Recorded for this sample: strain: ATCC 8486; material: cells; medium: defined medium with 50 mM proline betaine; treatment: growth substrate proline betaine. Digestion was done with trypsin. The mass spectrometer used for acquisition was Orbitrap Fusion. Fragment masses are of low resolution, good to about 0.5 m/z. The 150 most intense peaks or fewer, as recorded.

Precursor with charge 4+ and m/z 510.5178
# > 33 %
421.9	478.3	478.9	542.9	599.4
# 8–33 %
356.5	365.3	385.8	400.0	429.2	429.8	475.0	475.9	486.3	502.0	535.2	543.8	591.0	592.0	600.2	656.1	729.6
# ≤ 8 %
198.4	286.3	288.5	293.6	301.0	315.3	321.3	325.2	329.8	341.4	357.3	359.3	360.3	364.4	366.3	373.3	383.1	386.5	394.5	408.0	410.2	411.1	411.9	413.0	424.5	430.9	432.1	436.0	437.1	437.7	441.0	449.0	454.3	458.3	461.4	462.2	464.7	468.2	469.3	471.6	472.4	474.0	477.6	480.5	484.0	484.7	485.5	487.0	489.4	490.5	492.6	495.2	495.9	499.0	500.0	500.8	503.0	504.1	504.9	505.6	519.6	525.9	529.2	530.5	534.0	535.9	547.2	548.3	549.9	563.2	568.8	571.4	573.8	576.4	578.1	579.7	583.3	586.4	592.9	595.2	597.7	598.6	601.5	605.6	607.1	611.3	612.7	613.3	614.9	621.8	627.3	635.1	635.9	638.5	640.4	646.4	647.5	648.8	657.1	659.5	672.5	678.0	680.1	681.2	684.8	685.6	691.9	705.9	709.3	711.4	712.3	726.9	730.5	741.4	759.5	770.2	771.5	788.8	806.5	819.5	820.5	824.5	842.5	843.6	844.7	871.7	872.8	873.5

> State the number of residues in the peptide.
It has 18 residues.

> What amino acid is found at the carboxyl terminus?
R = arginine.

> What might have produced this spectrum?
#1 FRPVASAILNLSPDHMDR [99%]

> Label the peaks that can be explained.
  365.3 b7^2+
  385.8 y6^2+
  400.0 y10^3+
  421.9 b8^2+
  429.2 y7^2+
  478.3 b9^2+
  535.2 b10^2+
  542.9 y9^2+
  571.4 b5
  592.0 b11^2+
  599.4 y10^2+
  656.1 y11^2+
  729.6 b7
  842.5 b8

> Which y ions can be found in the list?
y6, y7, y9, y10 and y11.